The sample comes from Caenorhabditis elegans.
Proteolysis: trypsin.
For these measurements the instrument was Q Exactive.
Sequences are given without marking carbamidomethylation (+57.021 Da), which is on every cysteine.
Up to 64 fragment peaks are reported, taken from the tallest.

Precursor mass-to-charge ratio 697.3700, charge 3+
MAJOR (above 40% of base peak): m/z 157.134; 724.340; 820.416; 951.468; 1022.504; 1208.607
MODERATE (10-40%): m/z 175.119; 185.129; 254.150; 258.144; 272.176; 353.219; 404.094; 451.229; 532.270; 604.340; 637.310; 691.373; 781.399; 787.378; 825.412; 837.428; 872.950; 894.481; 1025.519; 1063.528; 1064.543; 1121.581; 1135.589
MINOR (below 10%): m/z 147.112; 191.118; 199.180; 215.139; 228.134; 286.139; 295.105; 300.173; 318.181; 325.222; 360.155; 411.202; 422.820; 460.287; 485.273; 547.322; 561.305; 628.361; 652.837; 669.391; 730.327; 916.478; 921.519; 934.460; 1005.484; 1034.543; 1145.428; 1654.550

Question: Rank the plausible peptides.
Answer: WLEGDKLITTLESGSVVSR (probable, 90%)

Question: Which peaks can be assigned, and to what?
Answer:
ion	m/z
y(1)	175.119
y(4)	460.287
y(5)	547.322
y(6)	604.340
y(7)	691.373
y(8)	820.416
y(10)	1034.543
y(11)	1135.589
b(2)	300.173
y(9)-NH3	916.478
b(3)-H2O	411.202
b(7)-NH3	825.412
a(2)	272.176
Likely also present: YRVQYAIMPFDIDEISK, charge 3, m/z 696.69; its peaks: y(1) 147.112, b(6) 781.399, b(7) 894.481, b(8) 1025.519, y(9) 1063.528